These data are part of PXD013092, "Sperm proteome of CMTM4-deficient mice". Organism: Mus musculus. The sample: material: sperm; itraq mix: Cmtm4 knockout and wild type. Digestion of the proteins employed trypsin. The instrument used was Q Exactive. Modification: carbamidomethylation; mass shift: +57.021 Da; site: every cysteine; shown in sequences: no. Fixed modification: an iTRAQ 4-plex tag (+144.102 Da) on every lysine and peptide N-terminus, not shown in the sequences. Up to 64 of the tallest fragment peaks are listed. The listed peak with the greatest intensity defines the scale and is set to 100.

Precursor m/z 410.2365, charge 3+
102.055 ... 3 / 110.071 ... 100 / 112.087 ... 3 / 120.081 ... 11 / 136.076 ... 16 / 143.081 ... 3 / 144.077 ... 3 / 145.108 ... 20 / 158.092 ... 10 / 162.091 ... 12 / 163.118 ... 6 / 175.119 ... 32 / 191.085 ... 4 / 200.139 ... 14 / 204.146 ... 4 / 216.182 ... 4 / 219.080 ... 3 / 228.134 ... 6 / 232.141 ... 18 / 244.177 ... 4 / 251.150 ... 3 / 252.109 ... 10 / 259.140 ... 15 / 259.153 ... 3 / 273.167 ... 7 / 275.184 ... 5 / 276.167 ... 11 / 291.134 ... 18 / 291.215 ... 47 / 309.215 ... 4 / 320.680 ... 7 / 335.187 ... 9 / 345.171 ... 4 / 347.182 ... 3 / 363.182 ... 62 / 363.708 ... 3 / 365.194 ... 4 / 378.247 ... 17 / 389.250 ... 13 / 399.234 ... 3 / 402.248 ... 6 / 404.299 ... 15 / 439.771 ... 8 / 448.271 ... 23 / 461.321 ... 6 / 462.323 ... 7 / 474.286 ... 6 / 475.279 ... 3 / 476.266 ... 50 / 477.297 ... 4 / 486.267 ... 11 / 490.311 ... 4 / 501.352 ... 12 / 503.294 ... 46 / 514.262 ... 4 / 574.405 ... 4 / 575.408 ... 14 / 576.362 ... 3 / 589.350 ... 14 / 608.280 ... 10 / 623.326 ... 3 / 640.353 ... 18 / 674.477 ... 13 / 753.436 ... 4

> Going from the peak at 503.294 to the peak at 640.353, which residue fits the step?
Peak-to-peak difference 137.059; matches histidine (H), residue mass 137.059.

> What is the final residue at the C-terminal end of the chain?
The residue is arginine (R).

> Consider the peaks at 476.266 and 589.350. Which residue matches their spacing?
The residue matching the gap of 113.084 is leucine or isoleucine (L/I), residue mass 113.084.

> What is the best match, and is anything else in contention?
1) SMILHNITR | 99%

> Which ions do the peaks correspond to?
110.071	H immonium
112.087	R-NH3 immonium
145.108	tag ion
158.092	y1-NH3
175.119	y1
200.139	int NI-CO
204.146	a1
228.134	int NI
232.141	b1
251.150	int LH
252.109	int HN
259.140	y2-NH3
276.167	y2
320.680	y5^2
335.187	a2
345.171	b2-H2O
363.182	b2
363.708	b5^2
365.194	int LHN
389.250	y3
448.271	a3
476.266	b3
486.267	y4-NH3
503.294	y4
589.350	b4
623.326	y5-NH3
640.353	y5
753.436	y6

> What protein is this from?
Armadillo repeat-containing protein 12 (Armc12, Q80X86), residues 87 to 95.

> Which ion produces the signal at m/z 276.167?
Assignment for m/z 276.167: y2, i.e. the last 2 residues (TR), charge 1+.

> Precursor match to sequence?
Calculated m/z 410.2366 implies an error of -0.2 ppm.

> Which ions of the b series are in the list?
b1, b2, b3, b4 and b5.